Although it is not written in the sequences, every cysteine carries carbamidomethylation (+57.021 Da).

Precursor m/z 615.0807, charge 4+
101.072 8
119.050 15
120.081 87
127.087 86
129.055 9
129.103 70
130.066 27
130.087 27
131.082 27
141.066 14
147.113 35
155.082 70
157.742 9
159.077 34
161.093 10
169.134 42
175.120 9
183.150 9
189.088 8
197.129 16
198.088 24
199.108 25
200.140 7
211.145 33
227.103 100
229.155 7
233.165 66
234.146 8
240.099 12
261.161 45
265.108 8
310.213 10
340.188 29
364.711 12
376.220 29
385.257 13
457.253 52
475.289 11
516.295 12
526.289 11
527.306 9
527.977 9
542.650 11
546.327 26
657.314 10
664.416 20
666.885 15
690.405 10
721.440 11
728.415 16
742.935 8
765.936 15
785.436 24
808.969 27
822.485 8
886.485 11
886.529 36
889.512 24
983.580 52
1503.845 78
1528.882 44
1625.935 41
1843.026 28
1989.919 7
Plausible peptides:
#1 KGDSSAEELKLATQLTGPVM[+15.9949]PIR (confidence 25%)
#2 KGDSSAEELKLATQLTGP[+15.9949]VMPIR (confidence 10%)
The site of the modification is ambiguous.
Neutral mass: 2456.294 Da
Ions assigned (top candidate):
101.072 8 imm. Q
119.050 15 none
120.081 87 none
127.087 86 none
129.055 9 none
129.103 70 none
130.066 27 none
130.087 27 none
131.082 27 none
141.066 14 none
147.113 35 none
155.082 70 none
157.742 9 none
159.077 34 none
161.093 10 none
169.134 42 none
175.120 9 y1
183.150 9 none
189.088 8 none
197.129 16 none
198.088 24 none
199.108 25 none
200.140 7 none
211.145 33 none
227.103 100 none
229.155 7 none
233.165 66 none
234.146 8 none
240.099 12 none
261.161 45 none
265.108 8 none
310.213 10 none
340.188 29 none
364.711 12 y6 2+
376.220 29 none
385.257 13 y3
457.253 52 none
475.289 11 none
516.295 12 none
526.289 11 none
527.306 9 none
527.977 9 none
542.650 11 none
546.327 26 none
657.314 10 none
664.416 20 y6-CH4SO
666.885 15 none
690.405 10 none
721.440 11 y7-CH4SO
728.415 16 y6
742.935 8 none
765.936 15 none
785.436 24 y7
808.969 27 none
822.485 8 y8-CH4SO
886.485 11 y8
886.529 36 none
889.512 24 none
983.580 52 none
1503.845 78 none
1528.882 44 none
1625.935 41 none
1843.026 28 none
1989.919 7 none

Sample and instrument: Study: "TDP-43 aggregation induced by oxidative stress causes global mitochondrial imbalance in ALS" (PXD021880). The sample comes from Mus musculus. Cleaved with trypsin. Instrument: Q Exactive HF. Multiply charged fragments may be listed at their singly charged m/z, since the data were charge-deconvoluted.